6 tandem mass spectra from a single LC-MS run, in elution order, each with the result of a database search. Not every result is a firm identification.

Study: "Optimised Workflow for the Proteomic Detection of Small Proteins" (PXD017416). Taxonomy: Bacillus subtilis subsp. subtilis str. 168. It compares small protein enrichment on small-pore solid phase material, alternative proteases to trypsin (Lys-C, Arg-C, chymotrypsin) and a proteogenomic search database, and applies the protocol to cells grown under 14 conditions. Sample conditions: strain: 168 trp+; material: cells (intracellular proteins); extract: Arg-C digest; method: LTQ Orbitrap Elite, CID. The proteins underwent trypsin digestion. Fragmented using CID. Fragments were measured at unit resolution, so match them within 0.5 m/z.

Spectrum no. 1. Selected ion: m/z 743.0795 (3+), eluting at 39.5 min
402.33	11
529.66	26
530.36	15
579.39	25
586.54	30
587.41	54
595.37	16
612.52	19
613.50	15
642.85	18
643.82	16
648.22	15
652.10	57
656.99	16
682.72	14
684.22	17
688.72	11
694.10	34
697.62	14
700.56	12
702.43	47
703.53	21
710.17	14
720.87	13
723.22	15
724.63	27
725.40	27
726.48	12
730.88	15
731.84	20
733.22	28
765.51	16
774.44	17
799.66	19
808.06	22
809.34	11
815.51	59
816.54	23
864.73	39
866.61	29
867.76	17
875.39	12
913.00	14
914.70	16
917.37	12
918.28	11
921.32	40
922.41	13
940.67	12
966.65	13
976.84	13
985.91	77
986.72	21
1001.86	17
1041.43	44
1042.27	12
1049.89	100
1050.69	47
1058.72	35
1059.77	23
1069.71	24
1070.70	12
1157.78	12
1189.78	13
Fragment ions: y3 +VQR 402.33, y4 +K 530.36, y5 +G 587.41, y6 +D 702.43, y7 +L 815.51, y8 +V 914.70, y10 +GS 1058.72, y11 +V 1157.78, y11^2+ 579.39, y13^2+ +LE 700.56, y15^2+ +QS 808.06, y16^2+ +L 864.73, y17^2+ +L 921.32, y18^2+ +E 985.91, y19^2+ +Q 1049.89, b8 940.67, b9 +E 1069.71, b12^2+ +VGS 656.99, b17^2+ 913.00, b5-NH3 595.37, b13-H2O^2+ 697.62, y6 isotope 703.53, y7 isotope 816.54, y10 isotope 1059.77, b9 isotope 1070.70
Rank 1: KQELLQSLEVGSVLDGKVQR with an M+1 precursor
Probability correct: 0.99

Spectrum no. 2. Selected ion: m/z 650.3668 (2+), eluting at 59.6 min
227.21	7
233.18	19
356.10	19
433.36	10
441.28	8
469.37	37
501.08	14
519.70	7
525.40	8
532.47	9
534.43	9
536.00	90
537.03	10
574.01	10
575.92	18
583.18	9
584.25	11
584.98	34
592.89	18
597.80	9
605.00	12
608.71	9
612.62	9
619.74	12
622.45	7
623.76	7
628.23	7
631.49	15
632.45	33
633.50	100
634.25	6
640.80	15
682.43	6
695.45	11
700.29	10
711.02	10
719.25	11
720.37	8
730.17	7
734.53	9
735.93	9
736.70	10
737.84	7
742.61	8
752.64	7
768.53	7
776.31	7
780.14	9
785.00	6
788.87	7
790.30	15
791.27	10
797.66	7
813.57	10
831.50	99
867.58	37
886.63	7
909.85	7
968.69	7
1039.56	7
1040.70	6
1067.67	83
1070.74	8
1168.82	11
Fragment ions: y2 +TL 233.18, y4 +TV 433.36, y5 +V 532.47, y7 +SD 734.53, y8 +P 831.50, b2 +LL 227.21, b4 +EI 469.37, b7 +PSD 768.53, b8 +V 867.58, b9 +T 968.69, b10 +V 1067.67, y8-H2O 813.57, a4 441.28
Rank 1: LLEIPSDVTVTL
Probability correct: 0.99

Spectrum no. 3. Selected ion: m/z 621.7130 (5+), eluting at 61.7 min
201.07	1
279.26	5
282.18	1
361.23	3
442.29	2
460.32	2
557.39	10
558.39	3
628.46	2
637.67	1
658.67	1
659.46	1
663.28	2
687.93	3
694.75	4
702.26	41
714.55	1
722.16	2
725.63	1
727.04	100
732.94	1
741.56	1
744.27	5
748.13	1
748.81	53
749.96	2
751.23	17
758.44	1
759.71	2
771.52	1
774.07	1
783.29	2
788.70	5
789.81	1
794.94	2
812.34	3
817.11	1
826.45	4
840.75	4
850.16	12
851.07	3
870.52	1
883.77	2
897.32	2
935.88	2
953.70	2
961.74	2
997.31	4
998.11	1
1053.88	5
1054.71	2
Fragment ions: y3 +SVR 361.23, y5 +PV 557.39, y5^2+ 279.26, y22^3+ 840.75, b13^2+ 702.26, b17^2+ 961.74, b19^2+ +AL 1053.88, b23^3+ 850.16, y4-H2O 442.29, b14-NH3^2+ 751.23, y5 isotope 558.39
Rank 1: LSVGVEHADDLEHDFEQALKEIAPVSVR with an M+1 precursor
Probability correct: 0.65
Runners-up: LSVGVEHADDLEHDFEQ[+0.9840]ALKEIAPVSVR (0.35)

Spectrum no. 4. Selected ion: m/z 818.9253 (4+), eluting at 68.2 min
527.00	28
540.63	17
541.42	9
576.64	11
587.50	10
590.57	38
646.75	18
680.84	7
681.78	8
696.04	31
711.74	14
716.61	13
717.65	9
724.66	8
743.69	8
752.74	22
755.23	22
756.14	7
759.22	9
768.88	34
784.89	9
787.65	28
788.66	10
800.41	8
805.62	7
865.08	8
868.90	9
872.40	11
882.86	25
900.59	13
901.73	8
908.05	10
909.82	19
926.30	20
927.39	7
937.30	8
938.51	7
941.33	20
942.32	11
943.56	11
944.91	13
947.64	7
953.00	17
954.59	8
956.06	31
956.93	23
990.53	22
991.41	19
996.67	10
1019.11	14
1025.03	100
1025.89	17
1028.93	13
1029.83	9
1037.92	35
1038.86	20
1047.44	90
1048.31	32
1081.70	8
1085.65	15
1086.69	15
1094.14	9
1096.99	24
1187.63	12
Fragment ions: y5 587.50, y8 +LAE 900.59, y10 +GQ 1085.65, y15^2+ 868.90, y18^2+ +LEN[+0.9840] 1047.44, y19^2+ +V 1096.99, y26^3+ 1025.03, b8 943.56, b10^2+ +HV 590.57, b13^2+ +LEN[+0.9840] 768.88, b15^2+ +LD 882.86, b17^2+ +FY 1037.92, b16-H2O^2+ 947.64, y8 isotope 901.73
Rank 1: SLSEEIRQHVLEN[+0.9840]LDFYLGQLAENVAKR
Probability correct: 0.70
Runners-up: SLSEEIRQHVLENLDFYLGQLAENVAKR with an M+1 precursor (0.10); another sequence or form (0.20)

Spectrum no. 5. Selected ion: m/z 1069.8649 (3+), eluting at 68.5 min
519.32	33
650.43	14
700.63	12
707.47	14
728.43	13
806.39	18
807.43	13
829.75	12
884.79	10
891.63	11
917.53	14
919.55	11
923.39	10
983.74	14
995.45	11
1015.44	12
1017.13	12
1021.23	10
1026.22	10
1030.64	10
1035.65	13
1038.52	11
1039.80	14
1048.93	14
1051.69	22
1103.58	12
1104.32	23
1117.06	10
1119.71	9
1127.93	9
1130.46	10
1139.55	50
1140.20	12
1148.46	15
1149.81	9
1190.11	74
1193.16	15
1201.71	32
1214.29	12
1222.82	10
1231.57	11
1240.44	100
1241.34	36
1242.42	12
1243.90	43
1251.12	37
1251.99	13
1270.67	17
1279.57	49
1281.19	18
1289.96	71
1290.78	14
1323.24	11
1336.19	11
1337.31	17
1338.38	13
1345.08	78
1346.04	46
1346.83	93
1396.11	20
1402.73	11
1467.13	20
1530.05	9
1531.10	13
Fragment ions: y4 519.32, y5 +M 650.43, y6 +G 707.47, y7 +V 806.39, y9 +TQ 1035.65, y10 +L 1148.46, y19^2+ 1104.32, y20^2+ +A 1139.55, y21^2+ +T 1190.11, y22^2+ +T 1240.44, y23^2+ +V 1289.96, y24^2+ +I 1346.83, y25^2+ +V 1396.11, b7 728.43, b19^2+ 1030.64, b22^2+ +LTQ 1201.71, b23^2+ +V 1251.12, b24^2+ +G 1279.57, b25^2+ +M 1345.08, b27^2+ +PF 1467.13, b28^2+ +Q 1531.10, y8-NH3 917.53, b24-H2O^2+ 1270.67, b25-H2O^2+ 1336.19
Rank 1: GMDIVIVTTAN[+0.9840]TDEEARELLTQVGMPFQK
Probability correct: 0.80
Runners-up: another sequence or form (0.20)

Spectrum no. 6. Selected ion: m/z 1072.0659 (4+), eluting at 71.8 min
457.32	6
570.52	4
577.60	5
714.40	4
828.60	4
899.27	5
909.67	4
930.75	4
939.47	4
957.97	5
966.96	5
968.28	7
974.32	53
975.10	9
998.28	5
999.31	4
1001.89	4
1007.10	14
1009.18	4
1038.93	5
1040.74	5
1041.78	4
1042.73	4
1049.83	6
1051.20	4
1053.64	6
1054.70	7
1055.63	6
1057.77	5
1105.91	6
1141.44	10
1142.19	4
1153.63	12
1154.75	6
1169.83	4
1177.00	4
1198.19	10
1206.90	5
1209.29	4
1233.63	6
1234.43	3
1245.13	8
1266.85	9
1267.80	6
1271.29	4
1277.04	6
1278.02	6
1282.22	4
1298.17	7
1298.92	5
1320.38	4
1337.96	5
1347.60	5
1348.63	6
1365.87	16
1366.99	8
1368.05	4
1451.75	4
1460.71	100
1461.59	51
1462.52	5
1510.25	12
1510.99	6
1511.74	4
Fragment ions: y13 1511.74, y20^2+ 1141.44, y21^2+ +I 1198.19, y26^2+ 1460.71, y26^3+ 974.32, y27^2+ +V 1510.25, b4 457.32, b6 +KE 714.40, b7 +N 828.60, b9 +PD 1040.74, b10 +L 1153.63, b11 +I 1266.85, b12 +V 1365.87, b9 isotope 1041.78, b10 isotope 1154.75, b11 isotope 1267.80, b12 isotope 1366.99
Rank 1: TIIEKENPDLIVPEVEAIATDELLKLEEEGFHVIPN[+0.9840]AR
Probability correct: 0.90